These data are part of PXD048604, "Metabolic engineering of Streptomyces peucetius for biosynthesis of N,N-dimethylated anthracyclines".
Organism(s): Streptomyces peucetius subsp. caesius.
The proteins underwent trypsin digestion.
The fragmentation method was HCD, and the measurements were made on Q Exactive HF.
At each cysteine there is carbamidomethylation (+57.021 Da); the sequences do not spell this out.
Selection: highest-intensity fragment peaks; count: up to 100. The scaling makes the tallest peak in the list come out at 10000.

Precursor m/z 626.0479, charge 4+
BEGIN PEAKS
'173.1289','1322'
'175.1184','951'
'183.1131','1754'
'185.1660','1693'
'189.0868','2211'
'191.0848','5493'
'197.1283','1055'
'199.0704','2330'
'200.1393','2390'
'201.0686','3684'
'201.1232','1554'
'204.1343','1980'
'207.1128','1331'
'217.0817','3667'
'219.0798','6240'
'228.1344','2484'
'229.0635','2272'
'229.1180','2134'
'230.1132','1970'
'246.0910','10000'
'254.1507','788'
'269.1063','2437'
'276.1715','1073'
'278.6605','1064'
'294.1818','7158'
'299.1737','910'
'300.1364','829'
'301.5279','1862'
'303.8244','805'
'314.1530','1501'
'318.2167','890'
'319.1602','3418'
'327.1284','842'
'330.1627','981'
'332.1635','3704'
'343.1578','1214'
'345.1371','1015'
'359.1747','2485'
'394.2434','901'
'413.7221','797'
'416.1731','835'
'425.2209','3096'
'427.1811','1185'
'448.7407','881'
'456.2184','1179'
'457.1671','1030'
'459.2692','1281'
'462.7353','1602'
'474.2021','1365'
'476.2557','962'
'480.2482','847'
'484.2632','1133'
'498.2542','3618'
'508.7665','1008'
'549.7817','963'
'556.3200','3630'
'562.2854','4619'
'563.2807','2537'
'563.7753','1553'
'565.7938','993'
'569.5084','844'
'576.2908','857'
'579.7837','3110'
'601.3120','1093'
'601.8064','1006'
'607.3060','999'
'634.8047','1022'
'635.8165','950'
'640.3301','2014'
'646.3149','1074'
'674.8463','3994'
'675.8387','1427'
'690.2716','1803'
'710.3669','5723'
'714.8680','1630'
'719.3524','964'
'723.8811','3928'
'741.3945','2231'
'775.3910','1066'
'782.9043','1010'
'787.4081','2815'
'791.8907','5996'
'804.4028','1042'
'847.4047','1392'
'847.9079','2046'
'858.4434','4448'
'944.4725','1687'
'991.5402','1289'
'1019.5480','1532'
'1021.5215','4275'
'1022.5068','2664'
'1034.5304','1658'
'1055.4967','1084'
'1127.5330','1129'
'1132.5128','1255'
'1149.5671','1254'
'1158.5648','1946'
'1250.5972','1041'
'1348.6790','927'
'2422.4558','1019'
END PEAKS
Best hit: MNLDTDTQYAFTRPVADHMFK - 0.99
Modifications: none | Mass error: +4.4 ppm | Bond coverage: 13 of 20 | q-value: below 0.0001 | Protein's organism: Streptomyces peucetius | Observed mass: 2500.162 Da
Assigned peaks: b2-17 at 229.0635; b2 at 246.0910; y2-18 at 276.1715; y2 at 294.1818; b3 at 359.1747; internal HMF at 416.1731; y3 at 425.2209; b4-17 at 457.1671; b4 at 474.2021; y4 at 562.2854; y10^2 at 601.3120; y11^2 at 674.8463; b6 at 690.2716; y12^2 at 710.3669; y13-18^2 at 782.9043; y13^2 at 791.8907; y7 at 847.4047; y8 at 944.4725; y11 at 1348.6790